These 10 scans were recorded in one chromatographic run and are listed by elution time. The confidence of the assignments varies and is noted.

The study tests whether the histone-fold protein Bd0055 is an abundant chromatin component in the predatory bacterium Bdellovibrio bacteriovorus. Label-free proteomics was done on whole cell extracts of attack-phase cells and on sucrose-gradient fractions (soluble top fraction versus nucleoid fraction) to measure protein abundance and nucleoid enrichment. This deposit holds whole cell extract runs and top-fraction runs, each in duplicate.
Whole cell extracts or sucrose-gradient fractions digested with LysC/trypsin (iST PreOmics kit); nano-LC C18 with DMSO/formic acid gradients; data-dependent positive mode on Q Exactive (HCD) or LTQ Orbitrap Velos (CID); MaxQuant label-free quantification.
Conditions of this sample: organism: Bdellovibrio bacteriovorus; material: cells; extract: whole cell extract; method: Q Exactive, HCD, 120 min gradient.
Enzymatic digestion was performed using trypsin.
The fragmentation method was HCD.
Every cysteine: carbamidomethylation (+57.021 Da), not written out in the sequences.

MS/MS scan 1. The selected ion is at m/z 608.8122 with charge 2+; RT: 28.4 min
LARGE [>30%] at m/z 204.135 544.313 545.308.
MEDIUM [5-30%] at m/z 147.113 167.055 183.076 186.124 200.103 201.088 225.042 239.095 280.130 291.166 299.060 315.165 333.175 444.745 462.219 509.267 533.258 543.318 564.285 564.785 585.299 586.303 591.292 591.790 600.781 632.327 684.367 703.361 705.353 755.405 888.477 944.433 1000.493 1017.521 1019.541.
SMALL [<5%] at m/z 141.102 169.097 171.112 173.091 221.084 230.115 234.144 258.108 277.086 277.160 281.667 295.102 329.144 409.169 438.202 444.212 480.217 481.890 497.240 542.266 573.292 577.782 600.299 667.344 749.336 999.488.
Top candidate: AEQQAKVDAEK
ID confidence: unlikely, 30%
Competing matches: none close
Identified fragments: 147.113 -> y1, 173.091 -> a2, 183.076 -> b2-H2O, 201.088 -> b2, 329.144 -> b3, 444.212 -> y4-H2O, 444.745 -> y8(2+), 462.219 -> y4, 564.285 -> y10-H2O(2+), 564.785 -> y10-NH3(2+), 573.292 -> y10(2+), 600.299 -> prec-NH3(2+), 755.405 -> b7, 888.477 -> y8

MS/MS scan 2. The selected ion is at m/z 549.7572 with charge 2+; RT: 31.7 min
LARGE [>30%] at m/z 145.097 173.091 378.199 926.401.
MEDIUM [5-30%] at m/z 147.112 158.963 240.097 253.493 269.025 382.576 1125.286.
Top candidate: TAEQQYSSGK
ID confidence: likely, 70%
Competing matches: none close
Identified fragments: 145.097 -> a2, 147.112 -> y1, 173.091 -> b2, 378.199 -> y4

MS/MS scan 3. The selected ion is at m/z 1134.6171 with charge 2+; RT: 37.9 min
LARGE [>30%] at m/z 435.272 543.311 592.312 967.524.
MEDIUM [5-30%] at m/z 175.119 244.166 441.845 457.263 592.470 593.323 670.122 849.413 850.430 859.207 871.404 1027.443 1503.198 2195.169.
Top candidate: none found

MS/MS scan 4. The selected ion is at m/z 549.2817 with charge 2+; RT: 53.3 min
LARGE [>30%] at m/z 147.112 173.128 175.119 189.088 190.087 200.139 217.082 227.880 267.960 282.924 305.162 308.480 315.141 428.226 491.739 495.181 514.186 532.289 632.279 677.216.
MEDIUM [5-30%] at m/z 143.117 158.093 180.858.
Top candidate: no reliable match

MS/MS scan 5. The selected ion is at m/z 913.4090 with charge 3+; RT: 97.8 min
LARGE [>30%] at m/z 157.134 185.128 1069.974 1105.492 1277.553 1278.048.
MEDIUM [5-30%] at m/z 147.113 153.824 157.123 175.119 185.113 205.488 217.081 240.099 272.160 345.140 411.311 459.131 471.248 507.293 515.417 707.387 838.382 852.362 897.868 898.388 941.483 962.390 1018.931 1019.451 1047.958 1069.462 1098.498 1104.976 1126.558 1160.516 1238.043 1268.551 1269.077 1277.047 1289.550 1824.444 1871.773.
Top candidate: not identified

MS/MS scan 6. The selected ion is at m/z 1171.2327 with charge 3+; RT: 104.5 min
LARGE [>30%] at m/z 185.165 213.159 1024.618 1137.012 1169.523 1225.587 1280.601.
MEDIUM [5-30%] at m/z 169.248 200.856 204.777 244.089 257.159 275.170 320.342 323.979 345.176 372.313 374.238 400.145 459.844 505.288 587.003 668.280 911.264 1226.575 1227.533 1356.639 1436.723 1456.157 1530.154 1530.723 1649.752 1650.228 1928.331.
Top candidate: no peptide assigned

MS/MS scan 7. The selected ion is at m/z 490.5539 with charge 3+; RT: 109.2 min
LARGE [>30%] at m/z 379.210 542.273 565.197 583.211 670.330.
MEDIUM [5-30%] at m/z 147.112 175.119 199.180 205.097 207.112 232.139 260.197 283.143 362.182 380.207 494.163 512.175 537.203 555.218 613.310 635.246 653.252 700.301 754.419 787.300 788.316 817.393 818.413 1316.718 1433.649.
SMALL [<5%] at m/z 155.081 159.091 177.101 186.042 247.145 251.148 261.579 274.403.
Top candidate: none found

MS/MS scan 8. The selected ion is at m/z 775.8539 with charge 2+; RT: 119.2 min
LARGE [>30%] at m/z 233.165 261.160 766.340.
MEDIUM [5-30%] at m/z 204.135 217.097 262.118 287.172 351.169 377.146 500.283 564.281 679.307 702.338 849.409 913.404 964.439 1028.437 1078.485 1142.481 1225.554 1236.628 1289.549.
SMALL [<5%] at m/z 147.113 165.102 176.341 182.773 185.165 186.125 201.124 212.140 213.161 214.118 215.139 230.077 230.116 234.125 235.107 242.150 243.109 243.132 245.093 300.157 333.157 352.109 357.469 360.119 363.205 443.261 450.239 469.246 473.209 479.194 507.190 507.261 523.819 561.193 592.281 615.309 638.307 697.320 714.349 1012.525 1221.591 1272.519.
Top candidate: no peptide assigned

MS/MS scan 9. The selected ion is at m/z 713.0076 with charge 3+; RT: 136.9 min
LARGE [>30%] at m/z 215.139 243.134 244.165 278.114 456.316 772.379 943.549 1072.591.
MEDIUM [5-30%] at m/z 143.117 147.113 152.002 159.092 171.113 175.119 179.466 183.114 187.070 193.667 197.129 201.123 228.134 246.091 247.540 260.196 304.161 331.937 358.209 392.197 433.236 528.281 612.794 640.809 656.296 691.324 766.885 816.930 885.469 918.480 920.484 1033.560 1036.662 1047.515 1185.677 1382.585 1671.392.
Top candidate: MNWWTAEYGLIGELDNPK
ID confidence: probable, 90%
Competing matches: none close
Mods: none; Calculated mass: 2135.9986 Da; Share of listed intensity explained: 27%; Bonds covered: 6 of 17; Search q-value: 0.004
Identified fragments: 147.113 -> y1, 159.092 -> immonium W, 244.165 -> y2, 246.091 -> b2, 358.209 -> y3, 772.379 -> y7, 885.469 -> y8

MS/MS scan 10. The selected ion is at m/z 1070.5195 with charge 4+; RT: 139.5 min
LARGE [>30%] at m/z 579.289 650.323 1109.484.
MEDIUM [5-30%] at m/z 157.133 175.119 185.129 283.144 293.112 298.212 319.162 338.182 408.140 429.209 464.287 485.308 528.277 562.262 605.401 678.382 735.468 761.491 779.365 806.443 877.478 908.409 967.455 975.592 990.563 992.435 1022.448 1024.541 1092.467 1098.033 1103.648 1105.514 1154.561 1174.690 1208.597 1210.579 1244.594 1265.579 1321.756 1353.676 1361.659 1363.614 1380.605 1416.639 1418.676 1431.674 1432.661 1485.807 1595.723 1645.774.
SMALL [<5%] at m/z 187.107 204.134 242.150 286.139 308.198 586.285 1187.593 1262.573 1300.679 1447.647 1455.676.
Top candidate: no reliable match